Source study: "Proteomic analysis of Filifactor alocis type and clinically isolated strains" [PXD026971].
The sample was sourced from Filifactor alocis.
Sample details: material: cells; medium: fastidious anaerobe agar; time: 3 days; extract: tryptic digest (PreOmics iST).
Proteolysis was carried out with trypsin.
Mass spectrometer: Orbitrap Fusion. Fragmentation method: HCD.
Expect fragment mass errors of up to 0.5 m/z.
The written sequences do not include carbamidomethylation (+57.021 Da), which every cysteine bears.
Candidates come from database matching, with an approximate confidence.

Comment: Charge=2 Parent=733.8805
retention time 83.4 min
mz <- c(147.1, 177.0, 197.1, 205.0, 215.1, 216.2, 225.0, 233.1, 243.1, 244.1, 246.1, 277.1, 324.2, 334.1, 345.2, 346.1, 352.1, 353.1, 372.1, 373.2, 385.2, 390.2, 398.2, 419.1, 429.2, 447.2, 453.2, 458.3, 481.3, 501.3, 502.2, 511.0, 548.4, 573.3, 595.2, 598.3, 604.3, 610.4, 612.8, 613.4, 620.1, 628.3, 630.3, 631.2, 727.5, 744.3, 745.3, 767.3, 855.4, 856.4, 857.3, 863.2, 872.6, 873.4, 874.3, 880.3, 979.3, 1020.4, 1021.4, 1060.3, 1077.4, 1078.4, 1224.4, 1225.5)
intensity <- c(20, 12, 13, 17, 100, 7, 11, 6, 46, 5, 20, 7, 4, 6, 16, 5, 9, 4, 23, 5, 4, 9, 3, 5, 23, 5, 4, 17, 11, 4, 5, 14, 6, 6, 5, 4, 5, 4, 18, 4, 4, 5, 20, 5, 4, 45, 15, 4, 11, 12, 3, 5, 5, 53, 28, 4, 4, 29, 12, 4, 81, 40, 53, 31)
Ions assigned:
  147.1 y1
  215.1 a2
  225.0 b2-H2O
  243.1 b2
  246.1 y2
  345.2 y3
  372.1 b3-H2O
  373.2 b3-H2O isotope
  390.2 b3
  419.1 a4
  429.2 b4-H2O
  447.2 b4
  458.3 y4
  511.0 y9^2
  573.3 y5
  612.8 y11^2
  630.3 y6
  631.2 y6 isotope
  744.3 y7
  745.3 y7 isotope
  855.4 y8-H2O
  856.4 y8-NH3
  857.3 y8-NH3 isotope
  873.4 y8
  874.3 y8 isotope
  1020.4 y9
  1021.4 y9 isotope
  1077.4 y10
  1078.4 y10 isotope
  1224.4 y11
  1225.5 y11 isotope
Putative peptide: EIFGFENGDIVVK (secure)
Modifications: none; Mass error: +0.8 ppm; Backbone bonds with an ion: 11 of 12; From protein: Uncharacterized protein (HMPREF0389_00414, D6GS58); Taxon: Filifactor alocis; Neutral mass: 1465.746 Da